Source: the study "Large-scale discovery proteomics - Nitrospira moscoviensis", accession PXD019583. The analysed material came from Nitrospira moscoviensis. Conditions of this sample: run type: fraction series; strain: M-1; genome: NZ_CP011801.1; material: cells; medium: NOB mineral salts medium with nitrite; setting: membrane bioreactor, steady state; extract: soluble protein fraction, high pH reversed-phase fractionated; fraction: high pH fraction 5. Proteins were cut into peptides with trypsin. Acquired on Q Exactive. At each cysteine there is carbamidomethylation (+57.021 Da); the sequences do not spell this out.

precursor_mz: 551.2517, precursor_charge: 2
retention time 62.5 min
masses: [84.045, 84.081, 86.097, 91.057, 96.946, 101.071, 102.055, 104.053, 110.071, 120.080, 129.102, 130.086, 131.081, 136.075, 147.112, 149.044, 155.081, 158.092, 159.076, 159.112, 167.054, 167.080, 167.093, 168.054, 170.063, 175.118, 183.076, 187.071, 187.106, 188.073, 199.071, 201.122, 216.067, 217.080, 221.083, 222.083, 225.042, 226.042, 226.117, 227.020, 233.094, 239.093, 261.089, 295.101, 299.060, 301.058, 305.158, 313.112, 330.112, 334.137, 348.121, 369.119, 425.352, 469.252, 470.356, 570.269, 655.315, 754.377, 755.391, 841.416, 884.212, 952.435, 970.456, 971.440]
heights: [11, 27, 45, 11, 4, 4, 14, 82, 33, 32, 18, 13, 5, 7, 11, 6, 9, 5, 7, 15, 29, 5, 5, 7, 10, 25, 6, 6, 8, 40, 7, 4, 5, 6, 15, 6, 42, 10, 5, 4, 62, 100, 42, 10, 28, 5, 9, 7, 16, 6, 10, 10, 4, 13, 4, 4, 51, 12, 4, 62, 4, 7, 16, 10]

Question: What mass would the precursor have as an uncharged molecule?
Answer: 1100.489 Da, the result of (m/z minus 1.00728) times 2.

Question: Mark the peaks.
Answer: 175.118 (y1), 469.252 (y3), 655.315 (y5), 754.377 (y6), 841.416 (y7), 970.456 (y8), 261.089 (b2), 348.121 (b3), 158.092 (y1-NH3), 305.158 (y2-NH3), 330.112 (b3-H2O), 233.094 (a2), 159.076 (int GE-CO), 159.112 (int SV-CO), 187.071 (int GE), 187.106 (int SV), 199.071 (int ES-H2O), 217.080 (int ES), 334.137 (int GEF), 84.045 (imm. E-H2O), 102.055 (imm. E), 104.053 (imm. M), 120.080 (imm. F)

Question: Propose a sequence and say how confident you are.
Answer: MESVGEFFR
Confidence in the match: 0.99
Other possibilities: nothing close

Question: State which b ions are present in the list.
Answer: b2 and b3.

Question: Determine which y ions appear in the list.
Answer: y1, y3, y5, y6, y7 and y8.

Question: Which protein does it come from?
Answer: Cytoskeleton protein RodZ-like C-terminal domain-containing protein (NITMOv2_3687, A0A0K2GGV8), residues 1 to 9.

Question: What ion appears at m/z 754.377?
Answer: That peak, m/z 754.377, is y6: the last 6 residues (VGEFFR), charge 1+.